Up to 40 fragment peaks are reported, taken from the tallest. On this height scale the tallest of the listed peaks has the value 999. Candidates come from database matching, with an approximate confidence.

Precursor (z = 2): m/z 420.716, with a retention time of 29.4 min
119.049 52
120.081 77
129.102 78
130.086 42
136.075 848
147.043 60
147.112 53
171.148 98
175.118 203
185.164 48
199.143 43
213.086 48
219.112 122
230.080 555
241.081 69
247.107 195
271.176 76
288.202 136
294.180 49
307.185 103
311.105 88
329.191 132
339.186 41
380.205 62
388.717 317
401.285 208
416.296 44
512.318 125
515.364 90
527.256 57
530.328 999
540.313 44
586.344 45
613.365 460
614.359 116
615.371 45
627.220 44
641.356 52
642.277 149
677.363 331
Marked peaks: 175.118 = y1 +R; 288.202 = y2 +L; 401.285 = y3 +I; 530.328 = y4 +E; 677.363 = y5 +M[Oxidation]; 339.186 = y5^2; 311.105 = b2 +YM[Oxidation]; 271.176 = y2-NH3; 512.318 = y4-H2O; 613.365 = y5-CH4SO; 307.185 = y5-CH4SO^2; 247.107 = b2-CH4SO; 388.717 = precursor-CH4SO^2; 136.075 = immonium Y
Suggested sequence: YM[Oxidation]EILR (secure)
Intensity explained: 65%
Protein match: UNC5C-like protein (UNC5CL, Q8IV45)
Species: Homo sapiens
Precursor neutral mass: 839.417 Da

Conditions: The origin of the sample is Homo sapiens. The digest was prepared with trypsin. Precursor fragmentation: HCD.